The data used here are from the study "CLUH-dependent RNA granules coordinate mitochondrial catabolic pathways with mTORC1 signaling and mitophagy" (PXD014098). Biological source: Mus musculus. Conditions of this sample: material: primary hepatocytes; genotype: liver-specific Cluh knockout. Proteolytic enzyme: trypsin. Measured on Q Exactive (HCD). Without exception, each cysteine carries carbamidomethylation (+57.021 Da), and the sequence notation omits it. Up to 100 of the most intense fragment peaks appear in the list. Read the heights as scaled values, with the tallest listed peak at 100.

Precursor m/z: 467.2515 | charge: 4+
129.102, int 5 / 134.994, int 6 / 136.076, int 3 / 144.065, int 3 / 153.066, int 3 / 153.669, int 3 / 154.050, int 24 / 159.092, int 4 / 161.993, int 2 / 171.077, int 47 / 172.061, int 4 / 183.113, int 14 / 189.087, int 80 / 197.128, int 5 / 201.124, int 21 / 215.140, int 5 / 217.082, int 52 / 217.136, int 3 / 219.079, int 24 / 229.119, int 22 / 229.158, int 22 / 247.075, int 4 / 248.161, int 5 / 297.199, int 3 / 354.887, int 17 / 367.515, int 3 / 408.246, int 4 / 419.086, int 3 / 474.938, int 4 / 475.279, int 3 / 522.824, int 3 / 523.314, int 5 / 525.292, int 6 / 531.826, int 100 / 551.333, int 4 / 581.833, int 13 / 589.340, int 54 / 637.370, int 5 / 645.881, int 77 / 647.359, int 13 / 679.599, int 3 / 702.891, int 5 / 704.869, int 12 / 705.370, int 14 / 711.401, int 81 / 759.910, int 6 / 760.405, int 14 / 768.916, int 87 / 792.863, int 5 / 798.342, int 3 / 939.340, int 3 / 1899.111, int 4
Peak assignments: y2+ = 248.161 | y4+ = 551.333 | y7++ = 475.279 | y8++ = 531.826 | y8+++ = 354.887 | y9++ = 589.340 | y10++ = 645.881 | y11++ = 711.401 | y12++ = 768.916 | b2+ = 217.082 | y1-H2O+ = 129.102 | y8-H2O++ = 522.824 | y8-NH3++ = 523.314 | y10-NH3++ = 637.370 | y11-NH3++ = 702.891 | y12-H2O++ = 759.910 | y12-NH3++ = 760.405 | a2+ = 189.087 | int(LD-CO) = 201.124 | int(DM-CO) = 219.079 | int(LD) = 229.119 | int(DM) = 247.075
Rank 1: SELDMLDIREIFRTK
Match confidence: 0.99
PTMs: none | Formula: C81H136N22O26S | Share of listed intensity explained: 74% | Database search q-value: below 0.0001